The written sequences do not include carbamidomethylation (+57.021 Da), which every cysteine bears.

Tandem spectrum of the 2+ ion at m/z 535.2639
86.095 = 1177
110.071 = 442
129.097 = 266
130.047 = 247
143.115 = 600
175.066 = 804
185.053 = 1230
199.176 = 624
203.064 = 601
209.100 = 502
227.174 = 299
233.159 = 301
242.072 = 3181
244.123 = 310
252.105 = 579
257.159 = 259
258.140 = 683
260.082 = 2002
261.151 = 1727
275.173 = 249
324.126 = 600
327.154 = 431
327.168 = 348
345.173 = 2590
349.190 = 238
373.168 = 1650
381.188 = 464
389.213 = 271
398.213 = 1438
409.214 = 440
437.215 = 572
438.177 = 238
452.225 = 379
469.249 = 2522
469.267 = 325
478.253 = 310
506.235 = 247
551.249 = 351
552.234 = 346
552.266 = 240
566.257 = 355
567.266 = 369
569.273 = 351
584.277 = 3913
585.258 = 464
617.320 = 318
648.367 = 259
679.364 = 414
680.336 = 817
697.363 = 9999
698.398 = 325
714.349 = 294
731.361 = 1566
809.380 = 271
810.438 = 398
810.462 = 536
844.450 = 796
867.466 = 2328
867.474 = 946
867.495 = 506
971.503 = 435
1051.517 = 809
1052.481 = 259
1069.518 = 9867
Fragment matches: 261.151 -> y2+ | 398.213 -> y3+ | 469.249 -> y4+ | 584.277 -> y5+ | 697.363 -> y6+ | 349.190 -> y6++ | 810.438 -> y7+ | 867.466 -> y8+ | 203.064 -> b2+ | 373.168 -> b4+ | 809.380 -> b8+ | 381.188 -> y3-NH3+ | 452.225 -> y4-NH3+ | 566.257 -> y5-H2O+ | 679.364 -> y6-H2O+ | 680.336 -> y6-NH3+ | 185.053 -> b2-H2O+ | 242.072 -> b3-H2O+ | 1069.518 -> prec+ | 227.174 -> IL internal | 437.215 -> LDAH internal | 86.095 -> immonium L/I | 110.071 -> immonium H
Candidate peptides:
- DSGILDAHNK, almost certain, 99%
PTMs: none
Formula: C44H72N14O17
Calculated mass: 1068.5200 Da
Explained intensity: 66%
Bonds covered: 7 of 9
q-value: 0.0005
Observed mass: 1068.513 Da
Order not fixed by the main ion series: D1-S2, N9-K10

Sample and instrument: Enzyme: trypsin.